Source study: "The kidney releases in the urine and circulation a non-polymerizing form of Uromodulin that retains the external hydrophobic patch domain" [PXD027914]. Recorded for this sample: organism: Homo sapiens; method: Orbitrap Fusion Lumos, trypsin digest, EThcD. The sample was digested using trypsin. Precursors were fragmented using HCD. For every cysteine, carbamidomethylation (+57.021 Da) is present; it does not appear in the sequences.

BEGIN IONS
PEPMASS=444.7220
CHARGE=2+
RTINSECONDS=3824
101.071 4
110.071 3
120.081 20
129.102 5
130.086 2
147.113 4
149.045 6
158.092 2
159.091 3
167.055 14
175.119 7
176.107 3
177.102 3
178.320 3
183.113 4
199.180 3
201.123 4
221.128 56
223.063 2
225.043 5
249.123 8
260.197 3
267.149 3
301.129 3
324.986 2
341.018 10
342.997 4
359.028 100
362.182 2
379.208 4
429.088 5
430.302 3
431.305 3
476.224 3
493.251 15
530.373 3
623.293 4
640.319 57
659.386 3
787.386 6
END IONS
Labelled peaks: 640.319 [y5]; 221.128 [a2]; 120.081 [immonium F]; 493.251 [y4]; 249.123 [b2]; 175.119 [y1]; 787.386 [y6]; 379.208 [y3]; 623.293 [y5-NH3]; 476.224 [y4-NH3]; 362.182 [y3-NH3]; 158.092 [y1-NH3]
Proposed peptide: TFFNGFR (almost certain)
Mods: none | Theoretical neutral mass: 887.4290 Da | Precursor mass error: +0.5 ppm | Bonds covered: 5 of 6 | Order taken from the database: G5-F6